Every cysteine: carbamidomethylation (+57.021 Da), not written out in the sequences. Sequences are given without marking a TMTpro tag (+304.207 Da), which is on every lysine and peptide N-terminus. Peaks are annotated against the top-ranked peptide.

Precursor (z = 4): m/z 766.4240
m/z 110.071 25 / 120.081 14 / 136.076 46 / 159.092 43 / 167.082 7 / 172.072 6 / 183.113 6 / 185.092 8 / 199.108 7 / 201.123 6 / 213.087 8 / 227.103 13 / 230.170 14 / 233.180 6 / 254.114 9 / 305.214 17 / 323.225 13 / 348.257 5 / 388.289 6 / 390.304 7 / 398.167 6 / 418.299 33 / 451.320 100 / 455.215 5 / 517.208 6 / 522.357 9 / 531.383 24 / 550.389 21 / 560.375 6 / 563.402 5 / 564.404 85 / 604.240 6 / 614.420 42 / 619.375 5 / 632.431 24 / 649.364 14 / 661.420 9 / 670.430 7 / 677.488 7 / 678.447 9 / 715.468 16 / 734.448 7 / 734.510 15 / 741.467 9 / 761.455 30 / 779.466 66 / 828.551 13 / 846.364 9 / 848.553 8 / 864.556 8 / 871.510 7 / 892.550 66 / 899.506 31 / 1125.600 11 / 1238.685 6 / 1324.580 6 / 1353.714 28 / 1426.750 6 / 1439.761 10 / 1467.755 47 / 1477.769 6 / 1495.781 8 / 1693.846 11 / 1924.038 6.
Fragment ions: y1 +K 451.320, y2 +L 564.404, y3 +I 677.488, y4 +G 734.510, y5 +N 848.553, b1 +I 418.299, b2 +I 531.383, b3 +T 632.431, b4 +M[Oxidation] 779.466, b5 +L 892.550, b11 1495.781, b3-H2O 614.420, b4-CH4SO 715.468, b4-H2O 761.455, b5-CH4SO 828.551, b11-H2O 1477.769, a1 390.304, a5 864.556, internal PS-H2O 167.082, internal NG 172.072, internal SI-H2O 183.113, internal PS 185.092, internal SI 201.123, internal PSSMN 517.208, internal PSSMNS 604.240, immonium Y 136.076, whole tag 305.214
Peptide call: IITM[Oxidation]LPSSMNSIEVYSGANGILK
Match probability: 0.99
Runners-up: none
Mods: oxidation on M4
Precursor error: -0.6 ppm
Bond coverage: 11 of 22
Organism: Rattus norvegicus
Precursor neutral mass: 3061.667 Da
Stretches of unproven order: P6-S11, I12-A18

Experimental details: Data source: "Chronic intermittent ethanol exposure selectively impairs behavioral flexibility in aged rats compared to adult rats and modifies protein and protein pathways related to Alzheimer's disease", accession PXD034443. The sample was prepared from Rattus norvegicus. Conditions of this sample: material: hippocampus; time: young adult (8 weeks old at start); tmt mix: ethanol gavage and water gavage rats; fraction: 16. The protein sample was treated with trypsin for digestion. MS instrument: Q Exactive HF.